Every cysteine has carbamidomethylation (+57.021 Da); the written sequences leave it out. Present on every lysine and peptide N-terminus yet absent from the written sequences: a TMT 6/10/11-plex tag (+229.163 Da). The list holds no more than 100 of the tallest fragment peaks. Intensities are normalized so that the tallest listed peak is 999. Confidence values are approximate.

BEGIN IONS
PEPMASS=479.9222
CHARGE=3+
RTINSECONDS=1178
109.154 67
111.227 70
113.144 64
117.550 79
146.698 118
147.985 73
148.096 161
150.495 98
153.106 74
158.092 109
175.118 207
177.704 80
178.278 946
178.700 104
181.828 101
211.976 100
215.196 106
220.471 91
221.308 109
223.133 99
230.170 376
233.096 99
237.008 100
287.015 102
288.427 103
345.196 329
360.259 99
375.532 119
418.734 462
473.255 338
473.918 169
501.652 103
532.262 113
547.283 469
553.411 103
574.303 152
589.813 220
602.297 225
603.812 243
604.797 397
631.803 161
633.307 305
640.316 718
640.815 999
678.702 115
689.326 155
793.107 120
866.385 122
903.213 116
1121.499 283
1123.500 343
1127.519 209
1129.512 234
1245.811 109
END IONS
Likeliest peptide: DQESCKGR - 99%
Modified residues: only the fixed ones
Formula: C52[13C]8H102N16[15N]2O20S
Calculated mass: 1436.7448 Da
Precursor error: +0.0 ppm
Intensity explained: 29%
Neutral mass: 1436.745 Da
Fragment ions: y1 at 175.118 | y5^2 at 418.734 | y7^2 at 547.283 | b1 at 345.196 | b2 at 473.255 | b3 at 602.297 | b4 at 689.326 | b6^2 at 603.812 | y1-17 at 158.092 | a3 at 574.303 | prec-18^3 at 473.918 | tag ion at 230.170

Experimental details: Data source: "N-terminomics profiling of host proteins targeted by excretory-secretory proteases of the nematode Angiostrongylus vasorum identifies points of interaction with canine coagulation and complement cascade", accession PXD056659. The study covers Canis lupus familiaris and Angiostrongylus vasorum. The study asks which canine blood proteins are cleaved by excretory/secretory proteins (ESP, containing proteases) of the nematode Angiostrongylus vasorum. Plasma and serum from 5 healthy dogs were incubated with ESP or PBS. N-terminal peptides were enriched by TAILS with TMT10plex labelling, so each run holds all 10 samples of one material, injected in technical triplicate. Sample details: material: serum; health: healthy; tmt channels: Angiostrongylus vasorum ESP-treated and PBS control, 5 dogs each; extract: post-polymer N-terminal peptides (TAILS). Proteins were digested with trypsin. Run on Orbitrap Fusion Lumos, fragmented with HCD.